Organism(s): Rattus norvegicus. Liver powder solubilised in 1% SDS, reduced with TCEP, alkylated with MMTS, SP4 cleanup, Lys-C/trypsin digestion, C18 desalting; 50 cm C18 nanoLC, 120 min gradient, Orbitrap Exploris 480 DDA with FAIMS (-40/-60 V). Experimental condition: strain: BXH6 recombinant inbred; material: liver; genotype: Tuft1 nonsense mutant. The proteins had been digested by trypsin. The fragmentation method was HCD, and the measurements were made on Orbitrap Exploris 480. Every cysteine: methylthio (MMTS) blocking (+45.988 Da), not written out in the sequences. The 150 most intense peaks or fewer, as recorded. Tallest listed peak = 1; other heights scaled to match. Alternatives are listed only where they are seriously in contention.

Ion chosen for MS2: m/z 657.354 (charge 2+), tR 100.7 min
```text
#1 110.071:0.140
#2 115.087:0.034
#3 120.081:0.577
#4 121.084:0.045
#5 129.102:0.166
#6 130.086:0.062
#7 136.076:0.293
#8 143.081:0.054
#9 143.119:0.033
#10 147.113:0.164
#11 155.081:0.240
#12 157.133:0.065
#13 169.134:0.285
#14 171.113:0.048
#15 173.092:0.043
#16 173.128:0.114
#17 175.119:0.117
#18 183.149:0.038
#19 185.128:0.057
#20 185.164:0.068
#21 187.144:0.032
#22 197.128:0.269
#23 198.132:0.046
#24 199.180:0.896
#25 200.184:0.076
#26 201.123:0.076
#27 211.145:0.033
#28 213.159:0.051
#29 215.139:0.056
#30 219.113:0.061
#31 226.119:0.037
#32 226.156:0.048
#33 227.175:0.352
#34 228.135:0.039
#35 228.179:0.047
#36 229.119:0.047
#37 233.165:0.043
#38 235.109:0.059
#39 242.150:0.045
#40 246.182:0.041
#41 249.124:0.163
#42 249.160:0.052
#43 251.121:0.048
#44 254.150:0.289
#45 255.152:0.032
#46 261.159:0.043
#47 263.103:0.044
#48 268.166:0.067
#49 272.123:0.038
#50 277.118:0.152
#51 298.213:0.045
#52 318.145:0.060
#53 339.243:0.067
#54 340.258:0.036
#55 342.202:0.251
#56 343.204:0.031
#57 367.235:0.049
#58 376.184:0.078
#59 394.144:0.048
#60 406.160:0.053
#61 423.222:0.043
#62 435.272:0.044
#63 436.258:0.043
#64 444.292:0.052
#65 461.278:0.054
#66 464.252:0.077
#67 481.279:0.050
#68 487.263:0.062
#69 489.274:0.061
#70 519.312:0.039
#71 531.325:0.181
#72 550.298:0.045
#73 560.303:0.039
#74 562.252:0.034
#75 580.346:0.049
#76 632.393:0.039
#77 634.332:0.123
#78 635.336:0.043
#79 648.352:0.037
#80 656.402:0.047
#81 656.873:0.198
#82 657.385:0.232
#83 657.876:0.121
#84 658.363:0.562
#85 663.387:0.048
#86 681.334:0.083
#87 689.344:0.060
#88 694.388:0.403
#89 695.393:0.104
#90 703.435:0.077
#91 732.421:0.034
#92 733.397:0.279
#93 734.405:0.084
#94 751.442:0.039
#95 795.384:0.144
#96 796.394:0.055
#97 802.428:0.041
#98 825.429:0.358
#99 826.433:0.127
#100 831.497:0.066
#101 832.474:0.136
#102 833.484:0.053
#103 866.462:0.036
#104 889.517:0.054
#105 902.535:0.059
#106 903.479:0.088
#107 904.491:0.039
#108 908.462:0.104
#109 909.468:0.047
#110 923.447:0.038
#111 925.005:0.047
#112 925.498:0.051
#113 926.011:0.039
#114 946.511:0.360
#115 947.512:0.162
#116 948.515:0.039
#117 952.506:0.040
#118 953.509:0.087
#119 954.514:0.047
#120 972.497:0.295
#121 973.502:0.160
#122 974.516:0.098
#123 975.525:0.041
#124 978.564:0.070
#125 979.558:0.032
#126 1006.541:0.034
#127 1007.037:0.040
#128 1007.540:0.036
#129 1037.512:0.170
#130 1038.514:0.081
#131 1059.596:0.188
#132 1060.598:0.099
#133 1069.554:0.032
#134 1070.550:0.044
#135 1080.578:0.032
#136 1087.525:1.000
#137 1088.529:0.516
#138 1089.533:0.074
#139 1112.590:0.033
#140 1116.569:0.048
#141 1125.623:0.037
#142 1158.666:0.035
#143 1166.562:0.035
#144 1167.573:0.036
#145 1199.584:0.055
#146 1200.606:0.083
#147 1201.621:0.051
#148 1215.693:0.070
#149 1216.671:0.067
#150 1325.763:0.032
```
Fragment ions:
175.119: y1 +R
444.292: y4 +GVL
531.325: y5 +S
694.388: y6 +Y
825.429: y7 +M
972.497: y8 +F
1087.525: y9 +D
1200.606: y10 +I
227.175: b2 +LI
342.202: b3 +D
489.274: b4 +F
199.180: a2
461.278: a4
185.164: int(VL-CO)
201.123: int(ID-CO)
213.159: int(VL)
229.119: int(ID)
235.109: int(DF-CO)
263.103: int(DF)
376.184: int(IDF)
394.144: int(DFM)
120.081: Imm-F
136.076: Imm-Y
121.084: Imm-F isotope
200.184: a2 isotope
228.179: b2 isotope
343.204: b3 isotope
695.393: y6 isotope
826.433: y7 isotope
973.502: y8 isotope
1088.529: y9 isotope
1089.533: y9 2nd isotope
Proposed sequence: LIDFMYSGVLR (99%)
Modifications: none
Molecular formula: C61H96N14O16S
Matched intensity: 41%
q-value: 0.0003
Source protein: Zinc finger and BTB domain containing 20 (Zbtb20, D4A1U1)
Location: 173-183
Residues whose order the peaks leave open: G8-L10